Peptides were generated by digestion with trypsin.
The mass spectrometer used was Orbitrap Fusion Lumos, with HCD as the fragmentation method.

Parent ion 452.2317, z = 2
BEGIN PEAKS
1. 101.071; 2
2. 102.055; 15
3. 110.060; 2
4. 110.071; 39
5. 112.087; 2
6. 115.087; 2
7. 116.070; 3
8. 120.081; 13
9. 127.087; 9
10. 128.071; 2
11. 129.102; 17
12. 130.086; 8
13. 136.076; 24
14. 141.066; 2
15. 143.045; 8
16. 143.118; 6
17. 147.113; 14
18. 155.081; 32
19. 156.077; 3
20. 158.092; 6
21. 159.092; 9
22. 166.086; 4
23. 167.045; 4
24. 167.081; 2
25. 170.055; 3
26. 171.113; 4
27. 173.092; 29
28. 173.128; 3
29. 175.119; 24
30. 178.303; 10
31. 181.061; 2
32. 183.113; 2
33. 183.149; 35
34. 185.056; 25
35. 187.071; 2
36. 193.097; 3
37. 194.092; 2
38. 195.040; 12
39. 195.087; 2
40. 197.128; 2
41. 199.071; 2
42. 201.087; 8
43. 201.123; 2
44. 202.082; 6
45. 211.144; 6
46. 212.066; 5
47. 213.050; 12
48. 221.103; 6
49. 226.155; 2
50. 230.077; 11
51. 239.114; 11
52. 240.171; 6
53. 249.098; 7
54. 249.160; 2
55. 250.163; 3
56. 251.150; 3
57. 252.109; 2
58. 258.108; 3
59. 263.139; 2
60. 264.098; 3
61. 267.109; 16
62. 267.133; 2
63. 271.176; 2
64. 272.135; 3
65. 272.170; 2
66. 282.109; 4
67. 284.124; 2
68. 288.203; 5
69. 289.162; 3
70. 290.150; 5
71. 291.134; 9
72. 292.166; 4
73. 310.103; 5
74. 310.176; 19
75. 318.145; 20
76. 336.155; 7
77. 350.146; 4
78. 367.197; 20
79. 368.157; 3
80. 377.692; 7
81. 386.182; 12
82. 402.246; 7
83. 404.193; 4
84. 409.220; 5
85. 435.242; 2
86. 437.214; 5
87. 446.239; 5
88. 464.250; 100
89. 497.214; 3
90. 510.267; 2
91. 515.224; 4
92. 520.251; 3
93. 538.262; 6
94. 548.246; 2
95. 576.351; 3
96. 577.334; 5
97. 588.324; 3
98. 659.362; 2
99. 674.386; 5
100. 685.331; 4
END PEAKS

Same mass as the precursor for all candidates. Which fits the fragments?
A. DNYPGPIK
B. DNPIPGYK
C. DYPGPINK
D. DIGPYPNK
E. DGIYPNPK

Option B.

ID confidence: 99%
Annotation: 129.102 is y1-H2O, 130.086 is y1-NH3, 136.076 is imm. Y, 147.113 is y1, 202.082 is a2, 212.066 is b2-H2O, 213.050 is b2-NH3, 230.077 is b2, 292.166 is y2-H2O, 310.103 is b3-NH3, 310.176 is y2, 318.145 is internal-PGY, 367.197 is y3, 446.239 is y4-H2O, 464.250 is y4, 577.334 is y5, 674.386 is y6